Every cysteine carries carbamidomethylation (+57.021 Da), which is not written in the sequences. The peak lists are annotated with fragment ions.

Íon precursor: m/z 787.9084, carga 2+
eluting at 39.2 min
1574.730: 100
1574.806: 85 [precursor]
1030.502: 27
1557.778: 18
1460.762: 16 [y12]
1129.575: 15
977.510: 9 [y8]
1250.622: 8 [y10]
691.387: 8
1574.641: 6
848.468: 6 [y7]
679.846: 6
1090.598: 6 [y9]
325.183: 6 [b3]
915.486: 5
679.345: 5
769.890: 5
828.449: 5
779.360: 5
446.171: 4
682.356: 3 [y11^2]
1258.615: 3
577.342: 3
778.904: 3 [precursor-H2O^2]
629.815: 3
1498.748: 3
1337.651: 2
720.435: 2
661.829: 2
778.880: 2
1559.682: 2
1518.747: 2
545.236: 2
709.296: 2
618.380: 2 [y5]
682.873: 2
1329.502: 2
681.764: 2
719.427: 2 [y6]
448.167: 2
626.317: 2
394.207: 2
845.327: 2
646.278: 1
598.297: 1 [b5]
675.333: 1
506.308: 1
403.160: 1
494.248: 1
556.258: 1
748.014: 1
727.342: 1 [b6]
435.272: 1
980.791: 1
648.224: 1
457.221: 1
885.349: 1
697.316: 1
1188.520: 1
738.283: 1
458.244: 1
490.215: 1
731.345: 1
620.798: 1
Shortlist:
* NPLCLEETTEIKK, high
Modified residues: only the fixed ones
Chemical formula: C67H115N17O24S
Theoretical neutral mass: 1573.8022 Da
Precursor error: +0.1 ppm
Share of listed intensity explained: 35%
Bond coverage: 8 of 12
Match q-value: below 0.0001
Measured neutral mass: 1573.802 Da
Residues whose order the peaks leave open: T9-K13

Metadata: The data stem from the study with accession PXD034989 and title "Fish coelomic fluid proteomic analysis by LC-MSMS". The proteins were cleaved with trypsin. Mass spectrometer used: timsTOF Pro.